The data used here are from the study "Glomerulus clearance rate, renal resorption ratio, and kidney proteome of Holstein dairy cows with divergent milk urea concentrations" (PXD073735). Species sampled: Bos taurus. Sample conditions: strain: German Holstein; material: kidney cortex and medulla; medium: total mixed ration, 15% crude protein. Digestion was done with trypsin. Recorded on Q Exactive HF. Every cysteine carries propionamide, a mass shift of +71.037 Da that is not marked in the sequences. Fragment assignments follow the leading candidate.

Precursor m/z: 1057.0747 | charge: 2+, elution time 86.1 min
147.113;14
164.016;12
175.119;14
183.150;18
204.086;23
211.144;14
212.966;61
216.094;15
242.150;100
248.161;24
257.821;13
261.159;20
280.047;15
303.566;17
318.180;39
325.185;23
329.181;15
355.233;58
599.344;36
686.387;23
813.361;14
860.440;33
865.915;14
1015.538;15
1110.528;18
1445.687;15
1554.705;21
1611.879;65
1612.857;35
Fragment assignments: 147.113: y1, 242.150: b2, 325.185: PLN internal, 355.233: b3, 599.344: b5, 686.387: y6, 1015.538: y9, 1611.879: b15
What it could be:
- IQIFPIDSAIDTISPLNQK (90%)
Modified residues: none
Calculated monoisotopic mass: 2112.1467 Da
Mass error: -5.6 ppm
Cleavages seen: 7 of 18
Observed mass: 2112.135 Da
Order not fixed by the main ion series: I1-Q2, F4-P5, I6-I10, D11-I13, S14-P15, L16-Q18